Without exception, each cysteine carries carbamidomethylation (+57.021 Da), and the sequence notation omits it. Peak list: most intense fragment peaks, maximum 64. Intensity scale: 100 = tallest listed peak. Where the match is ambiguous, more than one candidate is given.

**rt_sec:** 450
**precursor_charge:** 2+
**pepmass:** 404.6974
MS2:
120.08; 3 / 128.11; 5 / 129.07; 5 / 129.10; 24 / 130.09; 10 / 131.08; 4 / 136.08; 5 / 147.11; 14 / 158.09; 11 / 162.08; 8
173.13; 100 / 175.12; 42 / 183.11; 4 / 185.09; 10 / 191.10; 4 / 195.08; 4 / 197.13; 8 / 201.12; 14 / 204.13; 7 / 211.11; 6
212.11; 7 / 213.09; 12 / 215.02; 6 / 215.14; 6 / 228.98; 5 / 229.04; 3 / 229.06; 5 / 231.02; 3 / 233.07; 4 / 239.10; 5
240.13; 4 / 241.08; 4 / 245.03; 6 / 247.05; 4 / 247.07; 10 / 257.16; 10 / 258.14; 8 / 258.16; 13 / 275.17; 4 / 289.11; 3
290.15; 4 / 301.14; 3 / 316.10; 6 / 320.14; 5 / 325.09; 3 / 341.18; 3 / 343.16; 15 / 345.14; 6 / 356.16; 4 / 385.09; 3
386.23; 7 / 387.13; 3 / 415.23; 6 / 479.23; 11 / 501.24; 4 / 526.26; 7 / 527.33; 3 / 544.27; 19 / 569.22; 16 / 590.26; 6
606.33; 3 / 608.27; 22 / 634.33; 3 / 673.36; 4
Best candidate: SLEGM(ox)QK
Reliability: very likely, 95%
Molecular formula: C32H57N9O13S
Monoisotopic mass: 807.3797 Da
Precursor mass error: +0.7 ppm
Share of listed intensity explained: 44%
Bonds covered: 4 of 6
Neutral mass: 807.380 Da
Peak assignments: y1+ = 147.11, y2+ = 275.17, y4+ = 479.23, y5+ = 608.27, b2+ = 201.12, y1-H2O+ = 129.10, y1-NH3+ = 130.09, y2-H2O+ = 257.16, y2-NH3+ = 258.14, y4-CH4SO+ = 415.23, y5-CH4SO+ = 544.27, y5-H2O+ = 590.26, b2-H2O+ = 183.11, a2+ = 173.13

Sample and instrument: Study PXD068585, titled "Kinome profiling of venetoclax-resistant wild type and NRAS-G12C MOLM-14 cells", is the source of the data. The sample analysed here came from Homo sapiens. The study asks how acute myeloid leukemia cells become resistant to venetoclax and gilteritinib, with RAS pathway stimulation as the suspected cause. Kinome profiling by multiplexed kinase inhibitor bead enrichment compared MOLM-14 cells with wild type or G12C-mutant NRAS, either treatment-naive or venetoclax resistant. Experimental condition: strain: MOLM-14; material: cells; genotype: NRAS G12C; extract: multiplexed kinase inhibitor bead enrichment. Protease for the digest: trypsin. Instrument = Q Exactive HF; fragmentation = HCD.